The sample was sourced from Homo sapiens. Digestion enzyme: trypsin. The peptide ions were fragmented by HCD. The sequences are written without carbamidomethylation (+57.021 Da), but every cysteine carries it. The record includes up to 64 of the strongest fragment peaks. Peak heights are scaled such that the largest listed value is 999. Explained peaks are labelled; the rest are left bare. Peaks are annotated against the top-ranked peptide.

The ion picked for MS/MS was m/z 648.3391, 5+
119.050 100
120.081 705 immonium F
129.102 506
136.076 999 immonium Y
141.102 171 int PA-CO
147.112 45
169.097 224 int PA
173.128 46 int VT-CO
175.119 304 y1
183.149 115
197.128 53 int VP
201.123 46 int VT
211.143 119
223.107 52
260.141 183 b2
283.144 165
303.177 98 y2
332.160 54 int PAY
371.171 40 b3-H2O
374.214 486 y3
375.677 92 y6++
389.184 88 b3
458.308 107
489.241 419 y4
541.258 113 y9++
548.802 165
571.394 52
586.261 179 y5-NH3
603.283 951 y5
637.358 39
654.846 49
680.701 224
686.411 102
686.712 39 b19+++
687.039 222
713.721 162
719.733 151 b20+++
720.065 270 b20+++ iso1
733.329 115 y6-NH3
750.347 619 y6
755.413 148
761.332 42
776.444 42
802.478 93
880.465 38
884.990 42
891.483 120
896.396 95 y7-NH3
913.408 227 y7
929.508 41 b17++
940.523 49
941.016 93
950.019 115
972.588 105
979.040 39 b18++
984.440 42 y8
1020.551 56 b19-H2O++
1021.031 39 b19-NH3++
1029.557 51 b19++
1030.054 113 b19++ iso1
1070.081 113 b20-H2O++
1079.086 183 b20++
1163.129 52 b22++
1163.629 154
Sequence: MKETAEAYLGKKVTHAVVTVPAYFNDAQR, high, 98%
Formula: C145H229N39O43S | Protein match: Endoplasmic reticulum chaperone BiP (HSPA5, P11021) | Location: 153-181 | Order not fixed by the main ion series: M1-K2, T4-V17